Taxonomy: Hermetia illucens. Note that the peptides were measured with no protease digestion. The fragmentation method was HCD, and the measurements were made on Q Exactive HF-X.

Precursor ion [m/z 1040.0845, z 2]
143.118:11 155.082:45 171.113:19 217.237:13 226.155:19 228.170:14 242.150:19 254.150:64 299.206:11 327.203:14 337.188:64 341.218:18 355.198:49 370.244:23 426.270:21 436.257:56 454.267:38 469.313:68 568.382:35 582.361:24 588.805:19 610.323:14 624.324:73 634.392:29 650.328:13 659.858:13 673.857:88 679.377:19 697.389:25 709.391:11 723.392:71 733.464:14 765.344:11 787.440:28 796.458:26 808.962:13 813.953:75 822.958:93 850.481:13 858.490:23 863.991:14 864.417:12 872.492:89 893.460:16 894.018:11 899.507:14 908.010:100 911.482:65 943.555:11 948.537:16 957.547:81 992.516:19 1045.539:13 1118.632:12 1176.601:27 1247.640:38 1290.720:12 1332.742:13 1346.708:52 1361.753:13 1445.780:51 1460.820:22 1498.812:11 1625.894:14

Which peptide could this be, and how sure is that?
PGVTVKDVDQHAVVKAVAVF
Chance of being right: 99%

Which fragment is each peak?
908.010 = b18++; 822.958 = b16++; 872.492 = b17++; 673.857 = b13++; 957.547 = b19++; 813.953 = b16-H2O++; 624.324 = b12++; 723.392 = b14++; 911.482 = b9; 254.150 = b3; 337.188 = b4-H2O; 436.257 = b5-H2O; 1346.708 = b13; 1445.780 = b14; 355.198 = b4; 155.082 = b2; 454.267 = b5; 1247.640 = b12; 634.392 = y6; 787.440 = b15++; 1176.601 = b11; 796.458 = b8; 697.389 = b7; 582.361 = b6; 370.244 = int KAVA; 426.270 = a5; 226.155 = a3; 171.113 = int AV; 242.150 = int AVA; 588.805 = b11++; 679.377 = b7-H2O; 341.218 = int AVAV; 948.537 = b19-H2O++; 228.170 = int VK; 327.203 = a4; 1625.894 = y15; 733.464 = y7; 143.118 = int AV-CO; 299.206 = int VKA

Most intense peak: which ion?
m/z 908.010 is labelled b18++, which refers to the first 18 residues (PGVTVKDVDQHAVVKAVA), charge 2+.